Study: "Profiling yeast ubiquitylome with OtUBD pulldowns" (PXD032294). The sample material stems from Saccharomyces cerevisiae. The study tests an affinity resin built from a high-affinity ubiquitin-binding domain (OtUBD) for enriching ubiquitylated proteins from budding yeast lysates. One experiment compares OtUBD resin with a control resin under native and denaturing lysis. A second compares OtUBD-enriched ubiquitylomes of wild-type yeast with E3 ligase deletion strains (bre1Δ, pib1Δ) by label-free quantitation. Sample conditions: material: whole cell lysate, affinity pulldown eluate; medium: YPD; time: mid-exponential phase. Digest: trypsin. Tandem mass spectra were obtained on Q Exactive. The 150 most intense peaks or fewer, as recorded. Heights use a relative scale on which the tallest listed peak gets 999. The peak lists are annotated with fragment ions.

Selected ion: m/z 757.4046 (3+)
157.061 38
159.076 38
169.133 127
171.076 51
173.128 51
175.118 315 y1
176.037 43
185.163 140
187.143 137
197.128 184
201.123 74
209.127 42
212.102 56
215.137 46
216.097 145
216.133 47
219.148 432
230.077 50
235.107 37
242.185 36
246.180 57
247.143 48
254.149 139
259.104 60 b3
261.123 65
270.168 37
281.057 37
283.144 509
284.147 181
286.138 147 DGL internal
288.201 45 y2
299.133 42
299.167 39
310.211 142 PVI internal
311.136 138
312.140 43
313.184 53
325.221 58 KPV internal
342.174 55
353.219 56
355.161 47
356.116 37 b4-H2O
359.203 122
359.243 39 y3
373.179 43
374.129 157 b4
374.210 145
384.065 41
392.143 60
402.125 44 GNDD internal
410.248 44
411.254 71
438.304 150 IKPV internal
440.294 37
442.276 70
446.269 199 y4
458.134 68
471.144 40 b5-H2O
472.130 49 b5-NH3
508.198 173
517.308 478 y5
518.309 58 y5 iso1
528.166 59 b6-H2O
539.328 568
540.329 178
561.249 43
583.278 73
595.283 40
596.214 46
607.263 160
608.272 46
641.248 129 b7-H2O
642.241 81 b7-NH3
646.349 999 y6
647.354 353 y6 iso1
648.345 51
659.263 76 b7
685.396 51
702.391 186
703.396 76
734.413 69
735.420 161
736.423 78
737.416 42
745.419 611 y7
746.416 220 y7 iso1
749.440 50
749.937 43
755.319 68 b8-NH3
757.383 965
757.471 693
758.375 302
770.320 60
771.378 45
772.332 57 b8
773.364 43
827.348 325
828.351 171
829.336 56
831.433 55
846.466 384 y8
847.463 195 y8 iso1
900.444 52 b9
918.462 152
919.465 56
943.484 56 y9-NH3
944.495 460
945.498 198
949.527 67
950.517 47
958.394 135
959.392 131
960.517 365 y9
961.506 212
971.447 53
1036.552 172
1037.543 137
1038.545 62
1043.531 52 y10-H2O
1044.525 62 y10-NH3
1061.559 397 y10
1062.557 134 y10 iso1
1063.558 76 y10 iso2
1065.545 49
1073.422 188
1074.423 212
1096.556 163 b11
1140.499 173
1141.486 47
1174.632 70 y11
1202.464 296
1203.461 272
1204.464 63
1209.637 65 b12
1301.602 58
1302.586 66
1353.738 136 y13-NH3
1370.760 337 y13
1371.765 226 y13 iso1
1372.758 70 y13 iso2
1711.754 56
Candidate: SGNDDGLIKPVITNTVEASALR 99%
Modified residues: none; Elemental formula: C96H164N28O35; Monoisotopic mass: 2269.1914 Da; Share of listed intensity explained: 38%; Bonds covered: 16 of 21; Protein: ATP-dependent RNA helicase ROK1 (ROK1, P45818); Residues: 80-101